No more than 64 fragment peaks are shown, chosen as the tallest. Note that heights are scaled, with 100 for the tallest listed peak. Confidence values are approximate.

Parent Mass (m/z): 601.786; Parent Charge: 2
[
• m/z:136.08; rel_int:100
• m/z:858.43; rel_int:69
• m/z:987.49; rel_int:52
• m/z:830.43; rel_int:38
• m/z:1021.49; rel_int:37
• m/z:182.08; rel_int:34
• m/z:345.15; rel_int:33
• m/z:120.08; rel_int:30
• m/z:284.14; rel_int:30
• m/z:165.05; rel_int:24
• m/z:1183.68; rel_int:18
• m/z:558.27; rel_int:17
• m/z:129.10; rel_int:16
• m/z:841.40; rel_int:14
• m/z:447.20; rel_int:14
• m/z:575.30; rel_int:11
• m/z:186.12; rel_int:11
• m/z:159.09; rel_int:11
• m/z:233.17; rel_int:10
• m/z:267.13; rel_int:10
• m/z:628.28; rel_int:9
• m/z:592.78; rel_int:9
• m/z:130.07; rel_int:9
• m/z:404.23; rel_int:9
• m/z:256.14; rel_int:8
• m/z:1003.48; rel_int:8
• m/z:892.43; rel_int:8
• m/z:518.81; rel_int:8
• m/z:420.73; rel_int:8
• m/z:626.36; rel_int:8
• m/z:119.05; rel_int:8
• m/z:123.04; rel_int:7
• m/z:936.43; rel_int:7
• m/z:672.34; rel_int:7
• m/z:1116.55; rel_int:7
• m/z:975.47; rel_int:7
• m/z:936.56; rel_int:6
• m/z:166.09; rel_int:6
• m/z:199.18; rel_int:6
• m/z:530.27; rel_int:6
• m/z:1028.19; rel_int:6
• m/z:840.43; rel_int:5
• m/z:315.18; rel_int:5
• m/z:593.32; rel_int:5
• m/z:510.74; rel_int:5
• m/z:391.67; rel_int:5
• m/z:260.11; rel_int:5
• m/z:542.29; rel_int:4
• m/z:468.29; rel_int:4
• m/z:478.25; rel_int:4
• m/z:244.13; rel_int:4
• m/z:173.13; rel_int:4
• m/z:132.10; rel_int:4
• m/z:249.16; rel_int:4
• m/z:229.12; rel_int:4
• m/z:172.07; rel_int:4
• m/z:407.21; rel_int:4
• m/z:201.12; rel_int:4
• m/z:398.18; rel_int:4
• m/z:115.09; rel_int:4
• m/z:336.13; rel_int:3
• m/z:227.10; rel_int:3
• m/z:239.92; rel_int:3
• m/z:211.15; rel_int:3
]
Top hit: GKFAGNPWYY (confidence 0.99)
PTMs: none
Elemental formula: C60H75N13O14
Bonds covered: 6 of 9
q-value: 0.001
Protein: SH2/SH3 adapter protein NCK1 (NCK1, P16333)
Position in protein: 275-284
Protein's organism: Homo sapiens
Residues the ladder does not order: G1-K2, F3-A4, G5-N6
Peak labels: y1 +Y 182.08, y2 +Y 345.15, y4 +PW 628.28, b2 +GK 186.12, b4 +FA 404.23, b6 +GN 575.30, b7 +P 672.34, b8 +W 858.43, b9 +Y 1021.49, b3-H2O 315.18, b6-NH3 558.27, b8-NH3 841.40, b9-H2O 1003.48, a8 830.43, prec-H2O^2 592.78, internal GN 172.07, internal PW-CO 256.14, internal PW 284.14, internal NPW 398.18, internal PWY 447.20, Imm-F 120.08, Imm-Y 136.08, Imm-W 159.09

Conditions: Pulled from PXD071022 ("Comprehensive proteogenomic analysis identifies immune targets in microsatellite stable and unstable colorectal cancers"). In terms of species, the sample is from Homo sapiens. Frozen tumour tissue was homogenised and lysed in CHAPS. MHC I complexes were immunoprecipitated with W6/32, eluted with acid and peptides desalted on C18 stage tips. Runs used a nanoLC Aurora 25 cm C18 column with a 106 min gradient on an Orbitrap Ascend in DDA mode. The sample: material: primary tumor tissue (colon); clinical group: colorectal adenocarcinoma; extract: HLA class I peptides (W6/32 immunoprecipitation). No protease step here; the peptides were measured undigested. The peptides were measured on Orbitrap Ascend.